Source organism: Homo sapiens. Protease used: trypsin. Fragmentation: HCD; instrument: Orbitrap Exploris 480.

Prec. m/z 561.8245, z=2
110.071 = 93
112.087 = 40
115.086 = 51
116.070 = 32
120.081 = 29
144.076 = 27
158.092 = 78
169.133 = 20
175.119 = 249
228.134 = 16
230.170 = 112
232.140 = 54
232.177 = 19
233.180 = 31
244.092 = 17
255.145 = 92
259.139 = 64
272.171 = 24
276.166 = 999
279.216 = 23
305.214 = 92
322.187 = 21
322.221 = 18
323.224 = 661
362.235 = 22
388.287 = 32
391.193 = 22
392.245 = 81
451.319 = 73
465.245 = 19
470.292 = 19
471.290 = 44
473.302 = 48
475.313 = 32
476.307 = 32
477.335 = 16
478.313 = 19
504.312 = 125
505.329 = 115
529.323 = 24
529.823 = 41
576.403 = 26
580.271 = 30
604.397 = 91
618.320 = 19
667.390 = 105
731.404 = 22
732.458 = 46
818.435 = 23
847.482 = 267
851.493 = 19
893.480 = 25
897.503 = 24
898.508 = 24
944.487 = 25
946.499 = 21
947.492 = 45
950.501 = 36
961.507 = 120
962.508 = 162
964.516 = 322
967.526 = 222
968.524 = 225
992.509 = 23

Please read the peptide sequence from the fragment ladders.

The uncharged mass of the precursor at m/z 561.8245 (2+) is 1121.634 Da.

y series, reading in from the C-terminus, initial value water plus a proton (19.018):
y1 175.119: +156.101 = R
y2 276.166: +101.047 = T
y3 391.193: +115.027 = D
y5 618.320: +227.127 = possibly A + R, or L/I + N, or Q + V
y6 731.404: +113.084 = L/I
Between the last y ion and the whole peptide (MH+): 391.24 = S with the terminal +304.21

b series, reading in from the N-terminus, initial value a proton (1.007):
b1 392.245: +391.238 = S with the terminal +304.21
b2 505.329: +113.084 = L/I
b3 604.397: +99.068 = V
b4 732.458: +128.061 = Q
b5 847.482: +115.024 = D
The gap from the last b ion to the whole peptide (MH+, less water) is 257.15, which corresponds to possibly R + T

Calculated mass 1121.637 Da; matched peptide (tmtpro)-SLVQDTR. These steps cannot tell L from I.

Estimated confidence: 0.95
Annotation: imm R-NH3 at 112.087, y1-NH3 at 158.092, y1 at 175.119, y2-NH3 at 259.139, y2 at 276.166, intact tag at 305.214, y3 at 391.193, b1 at 392.245, a2 at 477.335, b2 at 505.329, a3 at 576.403, b3 at 604.397, y5 at 618.320, y6 at 731.404, b4 at 732.458, b5 at 847.482